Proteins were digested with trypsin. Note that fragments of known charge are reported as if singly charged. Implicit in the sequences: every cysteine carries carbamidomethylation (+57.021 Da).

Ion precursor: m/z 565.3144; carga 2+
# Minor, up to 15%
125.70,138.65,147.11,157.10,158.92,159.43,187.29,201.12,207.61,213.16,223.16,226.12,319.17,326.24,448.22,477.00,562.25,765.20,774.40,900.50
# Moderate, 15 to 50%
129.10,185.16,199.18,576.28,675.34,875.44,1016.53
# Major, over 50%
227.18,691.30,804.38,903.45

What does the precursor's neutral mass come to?
Using (m/z − 1.00728) × 2, the mass is 1128.614 Da.

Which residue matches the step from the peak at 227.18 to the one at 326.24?
The gap equals 99.06 and corresponds to valine (V), which has a residue mass of 99.07.

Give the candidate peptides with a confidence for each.
ILVIDQESGR
Confidence: firm
Alternatives: n/a

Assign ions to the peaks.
{"y3+": 319.17, "y4+": 448.22, "y5+": 576.28, "y6+": 691.30, "y7+": 804.38, "y8+": 903.45, "y9+": 1016.53, "b2+": 227.18, "b3+": 326.24, "a2+": 199.18, "int. LV-CO": 185.16, "int. LV": 213.16}

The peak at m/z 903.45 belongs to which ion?
m/z 903.45 is labelled y8+, which refers to the last 8 residues (VIDQESGR), charge 1+.

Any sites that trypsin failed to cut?
Missed cleavages: none.

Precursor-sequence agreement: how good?
With a calculated m/z of 565.3142, the error comes to +0.3 ppm.